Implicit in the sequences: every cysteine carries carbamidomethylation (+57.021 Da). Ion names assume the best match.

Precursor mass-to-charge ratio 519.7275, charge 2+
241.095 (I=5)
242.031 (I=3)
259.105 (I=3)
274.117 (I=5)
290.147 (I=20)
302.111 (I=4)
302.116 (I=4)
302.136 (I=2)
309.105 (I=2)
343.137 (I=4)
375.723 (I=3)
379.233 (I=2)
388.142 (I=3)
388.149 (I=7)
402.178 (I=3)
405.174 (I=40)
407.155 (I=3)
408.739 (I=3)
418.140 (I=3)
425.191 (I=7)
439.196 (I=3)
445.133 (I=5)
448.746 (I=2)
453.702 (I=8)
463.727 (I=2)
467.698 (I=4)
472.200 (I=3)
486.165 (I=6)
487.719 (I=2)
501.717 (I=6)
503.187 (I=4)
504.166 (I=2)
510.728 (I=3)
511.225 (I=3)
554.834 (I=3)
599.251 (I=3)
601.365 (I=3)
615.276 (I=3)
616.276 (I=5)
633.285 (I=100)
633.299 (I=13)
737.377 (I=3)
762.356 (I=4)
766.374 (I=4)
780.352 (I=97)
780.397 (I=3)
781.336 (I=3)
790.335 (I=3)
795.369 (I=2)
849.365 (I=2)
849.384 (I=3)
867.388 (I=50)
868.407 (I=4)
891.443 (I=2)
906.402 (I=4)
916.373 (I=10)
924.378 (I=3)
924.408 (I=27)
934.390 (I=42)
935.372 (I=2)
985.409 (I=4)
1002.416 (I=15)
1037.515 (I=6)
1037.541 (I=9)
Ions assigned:
- y2 +DR, 290.15
- y3 +D, 405.17
- y5 +DI, 633.29
- y6 +F, 780.35
- y7 +S, 867.39
- y8 +G, 924.41
- b3 +NGS, 259.11
- y3-NH3, 388.15
- y5-H2O, 615.28
- y7-H2O++, 425.19
- y8-H2O, 906.40
- y8-H2O++, 453.70
- b3-H2O, 241.10
- b5-H2O, 503.19
- b6-H2O, 616.28
- p-H2O++, 510.73
- internal-GSFD, 407.16
- p-H2O++ iso1, 511.23
Assignment: NGSFDIDDR
Estimated probability: 99%
Next best: none
Calculated monoisotopic mass: 1037.4414 Da
Precursor mass error: -0.9 ppm
Explained intensity: 63%
Backbone bonds with an ion: 6 of 8
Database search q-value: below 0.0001
Neutral mass: 1037.440 Da
Stretches of unproven order: D5-I6, D8-R9

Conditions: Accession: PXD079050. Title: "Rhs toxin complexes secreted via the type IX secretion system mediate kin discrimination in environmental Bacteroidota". Sample species: Chryseobacterium nematophagum. The sample: material: culture supernatant (secreted proteins); genotype: wild type; time: overnight culture; extract: TCA precipitation. Digestion of the proteins employed trypsin. Data acquired on timsTOF HT.